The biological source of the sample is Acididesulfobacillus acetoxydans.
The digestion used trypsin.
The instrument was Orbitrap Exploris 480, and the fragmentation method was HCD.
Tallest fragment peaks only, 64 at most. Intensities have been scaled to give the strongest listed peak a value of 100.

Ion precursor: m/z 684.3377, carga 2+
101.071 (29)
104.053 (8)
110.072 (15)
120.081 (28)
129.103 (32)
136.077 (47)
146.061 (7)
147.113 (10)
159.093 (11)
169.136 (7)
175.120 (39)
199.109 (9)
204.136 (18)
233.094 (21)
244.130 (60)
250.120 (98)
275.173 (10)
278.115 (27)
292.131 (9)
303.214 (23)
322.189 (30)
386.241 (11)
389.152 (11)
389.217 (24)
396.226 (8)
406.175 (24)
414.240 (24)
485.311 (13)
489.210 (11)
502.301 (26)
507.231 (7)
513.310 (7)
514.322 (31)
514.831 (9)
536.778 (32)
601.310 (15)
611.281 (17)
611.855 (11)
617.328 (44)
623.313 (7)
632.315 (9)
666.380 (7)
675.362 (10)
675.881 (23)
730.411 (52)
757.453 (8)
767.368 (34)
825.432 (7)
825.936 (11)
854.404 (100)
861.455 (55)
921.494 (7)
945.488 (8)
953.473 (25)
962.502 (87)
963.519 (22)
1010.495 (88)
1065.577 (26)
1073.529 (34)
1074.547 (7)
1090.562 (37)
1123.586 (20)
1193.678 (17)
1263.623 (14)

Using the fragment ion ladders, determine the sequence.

With m/z 684.3377 and charge 2+, the precursor has a neutral mass of 1366.661 Da.

y-ion series, C-terminus onward, starting at 19.018 (water plus a proton):
y1 147.113: +128.095 = K
y2 204.136: +57.023 = G
y3 275.173: +71.037 = A
y4 389.217: +114.044 = N
y5 502.301: +113.084 = L/I
y6 617.328: +115.027 = D
y7 730.411: +113.083 = L/I
y8 861.455: +131.044 = M
y9 962.502: +101.047 = T
y10 1090.562: +128.060 = Q
Last y ion to MH+: 277.11 = possibly N + Y (order not shown)

b series, N-terminal end first, starting from the mass of a proton (1.007):
b2 278.115: +277.108 = possibly N + Y (order not shown)
b3 406.175: +128.060 = Q

Combined: [277.108]QTMLDLNAGK. These steps give only the mass of each gap. Each L may be isoleucine.

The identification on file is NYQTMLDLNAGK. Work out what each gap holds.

- NY: calculated 277.106, observed 277.108
The whole peptide comes to 1366.655 Da, against 1366.661 measured.

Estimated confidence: 0.99
Peak identities: 101.071 is imm Q; 104.053 is imm M; 129.103 is y1-H2O; 136.077 is imm Y; 147.113 is y1; 204.136 is y2; 250.120 is a2; 275.173 is y3; 278.115 is b2; 292.131 is YQ internal; 389.152 is b3-NH3; 389.217 is y4; 406.175 is b3; 489.210 is b4-H2O; 502.301 is y5; 536.778 is y10-H2O²⁺; 617.328 is y6; 730.411 is y7; 861.455 is y8; 962.502 is y9; 1073.529 is y10-NH3; 1090.562 is y10